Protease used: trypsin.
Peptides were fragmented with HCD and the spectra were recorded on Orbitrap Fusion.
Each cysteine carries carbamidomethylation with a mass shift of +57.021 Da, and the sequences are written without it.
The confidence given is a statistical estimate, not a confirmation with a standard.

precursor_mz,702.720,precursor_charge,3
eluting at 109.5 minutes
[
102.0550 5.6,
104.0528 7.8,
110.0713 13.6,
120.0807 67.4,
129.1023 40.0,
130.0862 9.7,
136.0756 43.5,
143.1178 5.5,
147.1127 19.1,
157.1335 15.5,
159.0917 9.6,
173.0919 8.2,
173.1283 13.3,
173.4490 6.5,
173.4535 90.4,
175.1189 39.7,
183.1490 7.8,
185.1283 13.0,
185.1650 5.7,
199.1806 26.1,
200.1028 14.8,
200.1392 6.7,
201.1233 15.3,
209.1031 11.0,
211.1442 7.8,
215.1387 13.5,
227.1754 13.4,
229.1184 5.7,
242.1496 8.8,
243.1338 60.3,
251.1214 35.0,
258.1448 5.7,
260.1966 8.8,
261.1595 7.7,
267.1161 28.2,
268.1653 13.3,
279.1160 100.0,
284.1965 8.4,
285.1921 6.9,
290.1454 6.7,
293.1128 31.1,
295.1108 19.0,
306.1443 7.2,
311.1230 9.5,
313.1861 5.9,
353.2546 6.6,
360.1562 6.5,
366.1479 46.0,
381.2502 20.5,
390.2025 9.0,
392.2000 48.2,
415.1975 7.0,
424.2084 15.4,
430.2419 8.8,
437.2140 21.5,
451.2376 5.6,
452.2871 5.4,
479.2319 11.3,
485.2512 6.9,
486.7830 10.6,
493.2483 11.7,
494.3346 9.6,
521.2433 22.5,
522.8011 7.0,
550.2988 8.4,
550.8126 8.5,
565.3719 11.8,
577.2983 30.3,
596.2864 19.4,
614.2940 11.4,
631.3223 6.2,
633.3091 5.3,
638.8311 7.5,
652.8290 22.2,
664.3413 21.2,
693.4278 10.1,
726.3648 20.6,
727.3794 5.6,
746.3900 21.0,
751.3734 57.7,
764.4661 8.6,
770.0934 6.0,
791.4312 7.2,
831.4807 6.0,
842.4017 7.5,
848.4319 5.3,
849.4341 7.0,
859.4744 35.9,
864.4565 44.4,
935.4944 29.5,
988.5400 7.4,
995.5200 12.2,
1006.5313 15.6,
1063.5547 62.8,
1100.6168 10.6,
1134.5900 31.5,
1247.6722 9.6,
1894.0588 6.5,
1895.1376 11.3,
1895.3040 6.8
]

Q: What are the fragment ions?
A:
mz,ion
175.1189,y1
290.1454,y2
437.2140,y3
550.2988,y4
664.3413,y5
751.3734,y6
864.4565,y7
935.4944,y8
1006.5313,y9
1063.5547,y10
1134.5900,y11
1247.6722,y12
295.1108,b2
366.1479,b3
479.2319,b4
746.3900,b7
859.4744,b8
1100.6168,b11
267.1161,a2
451.2376,a4
831.4807,a8
200.1028,int AGA
242.1496,int IAG
268.1653,int PIG
284.1965,int IGI
313.1861,int IAGA
381.2502,int LPIG
494.3346,int PIGII
565.3719,int PIGIIA
104.0528,M immonium
120.0807,F immonium
136.0756,Y immonium

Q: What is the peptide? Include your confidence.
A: MYALPIGIIAGAALSNIFDR
Est. probability: 99%
Could also be: none

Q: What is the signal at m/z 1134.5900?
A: The ion at m/z 1134.5900 is y11, corresponding to the last 11 residues (AGAALSNIFDR), charge 1+.

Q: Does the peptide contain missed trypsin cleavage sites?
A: None.

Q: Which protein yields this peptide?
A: Lipoprotein signal peptidase (lspA, A0AA86AIZ2, Sulfurospirillum multivorans), residues 83 to 102.

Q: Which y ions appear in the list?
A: y1, y2, y3, y4, y5, y6, y7, y8, y9, y10, y11 and y12.